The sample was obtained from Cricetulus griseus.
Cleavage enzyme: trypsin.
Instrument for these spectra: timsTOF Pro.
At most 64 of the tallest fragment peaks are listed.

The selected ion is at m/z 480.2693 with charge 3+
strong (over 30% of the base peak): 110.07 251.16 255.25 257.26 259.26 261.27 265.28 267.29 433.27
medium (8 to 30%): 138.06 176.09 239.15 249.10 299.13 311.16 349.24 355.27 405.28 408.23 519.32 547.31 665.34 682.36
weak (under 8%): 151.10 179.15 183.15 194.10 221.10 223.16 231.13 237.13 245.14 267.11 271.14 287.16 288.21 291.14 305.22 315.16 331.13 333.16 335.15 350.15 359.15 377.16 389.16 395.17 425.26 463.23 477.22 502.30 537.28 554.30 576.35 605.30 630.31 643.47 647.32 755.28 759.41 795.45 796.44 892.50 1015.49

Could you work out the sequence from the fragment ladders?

Precursor (3+) at m/z 480.2693: neutral mass 1437.786 Da.

From a start of water plus a proton (19.018), the y ions read from the C-terminal end:
y2 288.21: +269.19 = tentatively L/I + R, order unknown
y3 425.26: +137.05 = H
y4 554.30: +129.04 = E
y5 682.36: +128.06 = Q
y6 795.45: +113.09 = L/I
y7 892.50: +97.05 = P
Going from the last y ion to the whole peptide (MH+): 546.29 = tentatively N + Q, after taking off the terminal +304.21, order unknown

b ladder, starting at 1.007 for a proton, read from the N-terminus:
b1 433.27: +432.26 = Q with the terminal +304.21
b2 547.31: +114.04 = N

From these steps alone: (+304.21)-QNPLQEH<269.19>. Leu and Ile weigh the same, so both are written L.

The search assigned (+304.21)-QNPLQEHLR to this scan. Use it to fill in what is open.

- LR: calculated 269.185, observed 269.19
Its calculated mass is 1437.801 Da, and the precursor gives 1437.786.

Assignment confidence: 90%
Marked peaks: 110.07 is H immonium; 433.27 is b(1); 547.31 is b(2); 682.36 is y(5); 519.32 is a(2); 405.28 is a(1); 665.34 is y(5)-NH3; 408.23 is y(3)-NH3; 305.22 is tag ion; 554.30 is y(4); 537.28 is y(4)-NH3; 395.17 is int QEH; 795.45 is y(6); 425.26 is y(3); 377.16 is int QEH-H2O; 288.21 is y(2); 892.50 is y(7)